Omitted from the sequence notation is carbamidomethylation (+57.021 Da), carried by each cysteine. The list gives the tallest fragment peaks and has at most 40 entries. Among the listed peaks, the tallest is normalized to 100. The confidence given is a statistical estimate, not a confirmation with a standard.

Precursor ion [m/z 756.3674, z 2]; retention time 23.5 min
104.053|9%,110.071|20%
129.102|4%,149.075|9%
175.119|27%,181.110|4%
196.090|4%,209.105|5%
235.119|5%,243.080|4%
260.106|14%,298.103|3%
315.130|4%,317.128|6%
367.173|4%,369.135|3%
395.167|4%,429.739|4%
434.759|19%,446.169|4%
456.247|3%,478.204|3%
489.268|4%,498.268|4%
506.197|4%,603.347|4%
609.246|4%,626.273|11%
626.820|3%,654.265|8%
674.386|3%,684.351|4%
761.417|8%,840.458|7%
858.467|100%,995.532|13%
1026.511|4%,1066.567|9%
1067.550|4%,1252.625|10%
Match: MQGEAHPSASLIDR, secure
Modified residues: none; Order not shown by the fragments: M1-Q2, S10-D13
Peak annotations: imm M 104.053, imm H 110.071, y1 175.119, internal AH-CO 181.110, internal AH 209.105, internal HP 235.119, b2-NH3 243.080, b2 260.106, internal QGE 315.130, b3 317.128, internal GEAH 395.167, y8(2+) 429.739, b4 446.169, internal PSASL 456.247, y9-H2O(2+) 489.268, y9(2+) 498.268, y5 603.347, a6 626.273, y12(2+) 626.820, b6 654.265, y6 674.386, y7 761.417, y8-H2O 840.458, y8 858.467, y9 995.532, y10 1066.567, y12 1252.625

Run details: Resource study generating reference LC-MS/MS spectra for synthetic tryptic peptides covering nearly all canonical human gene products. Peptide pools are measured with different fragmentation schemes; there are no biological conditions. Conditions of this sample: run type: standard. Fragmented by HCD. The peptides are synthetic standards.